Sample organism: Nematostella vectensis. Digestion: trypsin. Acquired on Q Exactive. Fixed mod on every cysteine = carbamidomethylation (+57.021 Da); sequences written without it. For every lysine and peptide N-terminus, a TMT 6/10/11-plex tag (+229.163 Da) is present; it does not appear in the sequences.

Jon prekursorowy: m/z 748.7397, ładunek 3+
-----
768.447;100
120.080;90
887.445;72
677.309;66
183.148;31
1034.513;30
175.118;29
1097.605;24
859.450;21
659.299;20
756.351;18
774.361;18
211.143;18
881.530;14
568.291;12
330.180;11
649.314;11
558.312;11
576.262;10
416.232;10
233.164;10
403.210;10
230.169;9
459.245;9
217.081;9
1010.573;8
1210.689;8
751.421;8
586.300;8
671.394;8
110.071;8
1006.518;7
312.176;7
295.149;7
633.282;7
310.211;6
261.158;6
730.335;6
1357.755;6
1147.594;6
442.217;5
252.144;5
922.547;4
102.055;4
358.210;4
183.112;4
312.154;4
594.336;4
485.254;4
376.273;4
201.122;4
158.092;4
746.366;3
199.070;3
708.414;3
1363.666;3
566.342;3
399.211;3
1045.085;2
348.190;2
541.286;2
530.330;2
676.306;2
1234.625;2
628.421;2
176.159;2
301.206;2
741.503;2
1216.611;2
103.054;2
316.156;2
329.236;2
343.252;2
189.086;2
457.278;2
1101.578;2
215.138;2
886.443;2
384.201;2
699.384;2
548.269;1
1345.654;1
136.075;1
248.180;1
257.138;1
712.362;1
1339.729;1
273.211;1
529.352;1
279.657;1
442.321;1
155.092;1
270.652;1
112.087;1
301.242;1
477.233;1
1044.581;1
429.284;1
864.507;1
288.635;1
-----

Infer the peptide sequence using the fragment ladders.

The precursor, m/z 748.7397 with charge state 3+, has neutral mass 2243.197 Da.

y series | from C-terminus | start H2O + H+ (19.018):
y1 175.118: +156.100 = R
y2 312.176: +137.058 = H
y3 459.245: +147.069 = F
y4 558.312: +99.067 = V
y5 671.394: +113.082 = L/I
y6 768.447: +97.053 = P
y7 881.530: +113.083 = L/I
y8 1010.573: +129.043 = E
y9 1097.605: +87.032 = S
y10 1210.689: +113.084 = L/I
y11 1357.755: +147.066 = F
MH+ - last y ion: 886.45 = residues left unassigned

With a proton (1.007) as the starting point, the b ladder from the N-terminus reads:
b1 301.206: +300.199 = A with the terminal +229.16
b2 416.232: +115.026 = D
b3 576.262: +160.030 = C(+57.02)
b4 677.309: +101.047 = T
b5 774.361: +97.052 = P
b6 887.445: +113.084 = L/I
b7 1034.513: +147.068 = F
b8 1147.594: +113.081 = L/I
b9 1234.625: +87.031 = S
b10 1363.666: +129.041 = E

The peptide that matches is ADCTPIFLSEIPLVFHR, with a calculated mass of 2243.198 Da. Note that the steps do not separate L from I.

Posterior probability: 99%
Identified fragments:
| m/z | ion |
|---|---|
| 175.118 | y1 |
| 312.176 | y2 |
| 459.245 | y3 |
| 558.312 | y4 |
| 279.657 | y4²⁺ |
| 671.394 | y5 |
| 768.447 | y6 |
| 881.530 | y7 |
| 1010.573 | y8 |
| 1097.605 | y9 |
| 1210.689 | y10 |
| 1357.755 | y11 |
| 301.206 | b1 |
| 416.232 | b2 |
| 576.262 | b3 |
| 677.309 | b4 |
| 774.361 | b5 |
| 887.445 | b6 |
| 1034.513 | b7 |
| 1147.594 | b8 |
| 1234.625 | b9 |
| 1363.666 | b10 |
| 158.092 | y1-NH3 |
| 295.149 | y2-NH3 |
| 442.217 | y3-NH3 |
| 541.286 | y4-NH3 |
| 751.421 | y6-NH3 |
| 864.507 | y7-NH3 |
| 659.299 | b4-H2O |
| 756.351 | b5-H2O |
| 1216.611 | b9-H2O |
| 1345.654 | b10-H2O |
| 273.211 | a1 |
| 548.269 | a3 |
| 649.314 | a4 |
| 746.366 | a5 |
| 859.450 | a6 |
| 1006.518 | a7 |
| 183.112 | internal LS-H2O |
| 183.148 | internal PI-CO |
| 189.086 | internal SE-CO |
| 199.070 | internal SE-H2O |
| 201.122 | internal LS |
| 211.143 | internal PI |
| 217.081 | internal SE |
| 233.164 | internal IF-CO |
| 261.158 | internal IF |
| 310.211 | internal PLV |
| 330.180 | internal FLS-H2O |
| 348.190 | internal FLS |
| 358.210 | internal PIF |
| 384.201 | internal VFH |
| 457.278 | internal PLVF |
| 477.233 | internal FLSE |
| 594.336 | internal PLVFH |
| 102.055 | Imm-E |
| 110.071 | Imm-H |
| 112.087 | Imm-R-NH3 |
| 120.080 | Imm-F |
| 230.169 | whole tag |